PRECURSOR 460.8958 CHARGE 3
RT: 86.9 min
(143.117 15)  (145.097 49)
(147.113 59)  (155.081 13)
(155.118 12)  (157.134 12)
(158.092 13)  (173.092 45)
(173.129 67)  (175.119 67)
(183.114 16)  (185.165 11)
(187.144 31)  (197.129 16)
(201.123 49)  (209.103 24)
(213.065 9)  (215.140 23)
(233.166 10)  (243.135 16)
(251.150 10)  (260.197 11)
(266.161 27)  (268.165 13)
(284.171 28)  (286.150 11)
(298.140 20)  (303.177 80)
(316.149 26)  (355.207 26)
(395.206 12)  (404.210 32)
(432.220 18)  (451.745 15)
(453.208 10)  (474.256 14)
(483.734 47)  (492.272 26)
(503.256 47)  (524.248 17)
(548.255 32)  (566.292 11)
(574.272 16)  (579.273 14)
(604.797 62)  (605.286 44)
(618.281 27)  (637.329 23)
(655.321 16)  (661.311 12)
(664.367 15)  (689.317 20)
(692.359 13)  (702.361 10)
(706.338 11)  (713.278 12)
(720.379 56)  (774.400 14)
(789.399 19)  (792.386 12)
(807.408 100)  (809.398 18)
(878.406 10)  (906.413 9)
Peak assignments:
y(2): 303.177
y(1): 175.119
y(11)^2+: 604.797
a(2): 145.097
y(4): 503.256
b(2): 173.092
y(10)^2+: 548.255
y(5): 618.281
y(6): 689.317
y(3): 432.220
y(12)^2+: 655.321
a(7): 664.367
b(6): 579.273
b(3)-H2O: 268.165
b(7): 692.359
y(1)-NH3: 158.092
b(2)-H2O: 155.081
y(2)-NH3: 286.150
Candidates, best first:
1. ATLEAAIADAEQR with a sodium ion in place of a proton (+21.982 Da); the site is not settled | 0.90
Observed mass: 1379.666 Da

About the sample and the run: The biological source of the sample is Rattus norvegicus. The sample: strain: Sprague-Dawley; material: liver; treatment: disulfiram; dose: 100 mg/kg body weight; medium: standard diet; time: 12 weeks. The peptides come from proteins digested with trypsin. MS2 spectra: HCD, acquired on Q Exactive.